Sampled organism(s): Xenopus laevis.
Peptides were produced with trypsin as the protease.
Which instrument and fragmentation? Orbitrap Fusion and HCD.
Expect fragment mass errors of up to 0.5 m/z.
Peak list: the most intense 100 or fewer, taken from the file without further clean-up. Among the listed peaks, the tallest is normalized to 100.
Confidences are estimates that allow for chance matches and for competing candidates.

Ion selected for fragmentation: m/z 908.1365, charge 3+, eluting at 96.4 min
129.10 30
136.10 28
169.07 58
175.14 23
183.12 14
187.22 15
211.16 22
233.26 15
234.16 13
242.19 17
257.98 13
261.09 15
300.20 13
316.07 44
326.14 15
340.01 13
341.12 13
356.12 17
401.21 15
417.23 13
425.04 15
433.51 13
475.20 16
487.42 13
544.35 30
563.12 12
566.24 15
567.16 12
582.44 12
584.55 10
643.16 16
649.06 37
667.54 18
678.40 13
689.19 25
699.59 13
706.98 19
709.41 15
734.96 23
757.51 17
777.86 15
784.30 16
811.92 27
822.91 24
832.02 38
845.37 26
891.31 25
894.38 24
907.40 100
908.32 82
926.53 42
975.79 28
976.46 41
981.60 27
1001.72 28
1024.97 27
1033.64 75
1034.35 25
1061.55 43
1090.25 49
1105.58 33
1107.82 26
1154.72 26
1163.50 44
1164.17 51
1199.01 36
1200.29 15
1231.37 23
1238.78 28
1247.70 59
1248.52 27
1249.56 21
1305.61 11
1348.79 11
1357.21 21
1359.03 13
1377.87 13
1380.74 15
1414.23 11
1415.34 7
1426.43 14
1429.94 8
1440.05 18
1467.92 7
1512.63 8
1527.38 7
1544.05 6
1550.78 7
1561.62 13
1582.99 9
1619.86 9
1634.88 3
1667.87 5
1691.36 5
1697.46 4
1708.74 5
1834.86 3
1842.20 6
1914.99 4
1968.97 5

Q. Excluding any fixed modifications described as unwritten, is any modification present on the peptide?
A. Yes (acetylation on the N-terminus).

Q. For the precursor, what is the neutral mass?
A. Taking the proton mass 1.00728 off the m/z and then multiplying by 3 gives 2721.388 Da.

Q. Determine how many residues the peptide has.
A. Residue count: 24.

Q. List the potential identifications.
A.
1) [+42.0106]-SVPAFIDVTEEDQAAELRAYLKSK (0.99)

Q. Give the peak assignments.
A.
mz,ion
1033.64,y18++
1247.70,y22++
1090.25,y19++
1163.50,y20++
926.53,y16++
976.46,y17++
1199.01,y21++
129.10,y1-H2O
544.35,b5
136.10,Imm-Y
811.92,y14++
1107.82,y9
211.16,b2-H2O
475.20,y4
326.14,b3
709.41,y6
433.51,y7++
1377.87,y12
584.55,y15+++
1834.86,y16-NH3

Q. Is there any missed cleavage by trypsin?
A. 2 in total, after R18 and K22.

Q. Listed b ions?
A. b3 and b5.